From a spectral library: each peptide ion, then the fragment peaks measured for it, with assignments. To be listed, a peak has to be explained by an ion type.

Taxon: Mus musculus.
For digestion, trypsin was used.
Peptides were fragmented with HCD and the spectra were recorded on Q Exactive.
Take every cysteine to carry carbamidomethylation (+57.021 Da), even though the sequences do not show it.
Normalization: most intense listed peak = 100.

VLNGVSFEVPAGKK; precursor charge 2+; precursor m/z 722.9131
(102.056, 4) (E immonium)
(120.081, 22) (F immonium)
(129.103, 36) (y1-H2O)
(130.087, 13) (y1-NH3)
(147.113, 20) (y1)
(172.072, 14) (int NG)
(185.165, 46) (a2)
(213.160, 26) (b2)
(228.134, 4) (int LN)
(271.140, 27) (int NGV)
(332.229, 5) (y3)
(354.215, 15) (int PAGK)
(356.232, 4) (a4)
(367.200, 4) (b4-NH3)
(384.226, 20) (b4)
(500.320, 79) (y5)
(599.398, 22) (y6)
(616.838, 31) (y12++)
(673.383, 5) (y13++)
(728.430, 13) (y7)
(846.434, 4) (b8)
(875.492, 19) (y8)
(962.533, 100) (y9)
(1061.586, 16) (y10)
(1118.637, 23) (y11)
(1232.644, 20) (y12)
How sure: near certain

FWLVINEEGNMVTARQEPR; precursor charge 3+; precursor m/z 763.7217
(159.092, 8) (W immonium)
(175.119, 7) (y1)
(185.165, 7) (int LV-CO)
(201.124, 4) (int VT)
(213.160, 11) (int LV)
(228.135, 3) (int IN)
(272.173, 41) (y2)
(306.161, 37) (a2)
(334.156, 83) (b2)
(447.239, 34) (b3)
(518.314, 4) (a4)
(546.308, 7) (b4)
(629.824, 11) (y11++)
(694.343, 15) (y12++)
(758.863, 10) (y13++)
(807.372, 10) (y14-NH3++)
(815.885, 58) (y14++)
(840.434, 3) (y7-NH3)
(863.914, 6) (y15-NH3++)
(872.427, 91) (y15++)
(913.447, 6) (y16-NH3++)
(921.962, 83) (y16++)
(978.503, 100) (y17++)
How sure: near certain

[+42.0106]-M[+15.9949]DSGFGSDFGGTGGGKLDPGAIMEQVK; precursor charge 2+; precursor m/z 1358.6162
(190.054, 4) (b1)
(246.182, 2) (y2)
(356.230, 4) (y3-H2O)
(374.241, 5) (y3)
(385.137, 1) (b4-CH4SO)
(389.149, 2) (int MEQ)
(431.123, 5) (b4-H2O)
(449.135, 7) (b4)
(503.283, 9) (y4)
(596.200, 2) (b5)
(599.286, 2) (int PGAIME)
(616.316, 2) (y5-H2O)
(634.326, 10) (y5)
(653.222, 2) (b6)
(747.406, 5) (y6)
(857.934, 2) (y18++)
(931.481, 14) (y19++)
(972.521, 100) (y9)
(984.345, 1) (b9-H2O)
(988.996, 2) (y20++)
(1032.507, 4) (y21++)
(1061.019, 6) (y22++)
(1087.546, 10) (y10)
(1163.066, 2) (y24++)
(1163.573, 4) (y24++ M+1)
(1200.638, 5) (y11)
(1206.581, 11) (y25++)
(1264.099, 4) (y26++)
(1326.623, 53) (precursor-CH4SO++)
(1349.604, 10) (precursor-H2O++)
(1442.759, 4) (y14)
(1499.792, 6) (y15)
(1600.806, 1) (y16)
(1629.699, 4) (b17)
(1680.718, 26) (b18-CH4SO)
(1714.872, 4) (y18)
(1726.708, 5) (b18-H2O)
(1744.713, 44) (b18)
(1861.939, 4) (y19)
(2121.011, 2) (y22)
How sure: near certain